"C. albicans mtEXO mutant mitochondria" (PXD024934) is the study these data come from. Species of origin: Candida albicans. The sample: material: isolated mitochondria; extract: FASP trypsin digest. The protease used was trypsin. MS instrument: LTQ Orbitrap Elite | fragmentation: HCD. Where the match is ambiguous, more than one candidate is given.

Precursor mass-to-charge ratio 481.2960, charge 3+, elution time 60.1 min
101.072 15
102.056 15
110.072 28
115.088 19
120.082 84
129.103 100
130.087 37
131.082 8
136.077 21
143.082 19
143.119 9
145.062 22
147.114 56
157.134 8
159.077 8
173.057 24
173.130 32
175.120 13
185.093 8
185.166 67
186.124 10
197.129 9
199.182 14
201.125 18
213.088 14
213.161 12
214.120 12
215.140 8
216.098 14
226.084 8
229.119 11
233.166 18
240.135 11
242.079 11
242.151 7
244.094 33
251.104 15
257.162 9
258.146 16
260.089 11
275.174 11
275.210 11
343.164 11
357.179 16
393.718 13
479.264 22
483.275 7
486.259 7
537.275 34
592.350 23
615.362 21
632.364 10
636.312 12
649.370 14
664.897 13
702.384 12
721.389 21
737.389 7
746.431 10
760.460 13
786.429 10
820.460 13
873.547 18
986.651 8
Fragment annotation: 147.11 (y1), 275.21 (y2), 632.36 (y5), 760.46 (y6), 873.55 (y7), 615.36 (y10 2+), 664.90 (y11 2+), 213.16 (b2), 129.10 (y1-H2O), 130.09 (y1-NH3), 185.17 (a2), 343.16 (VNE internal), 357.18 (NEI internal), 486.26 (LKDE internal), 102.06 (E immonium)
Candidate: LVNEILKDEIKK
Certainty: 99%
Alternatives: none in contention
Mods: none
Monoisotopic mass: 1440.8552 Da
Mass error: +7.6 ppm
Intensity explained: 34%
Backbone bonds with an ion: 7 of 11
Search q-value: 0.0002
Order not fixed by the main ion series: N3-I5, D8-I10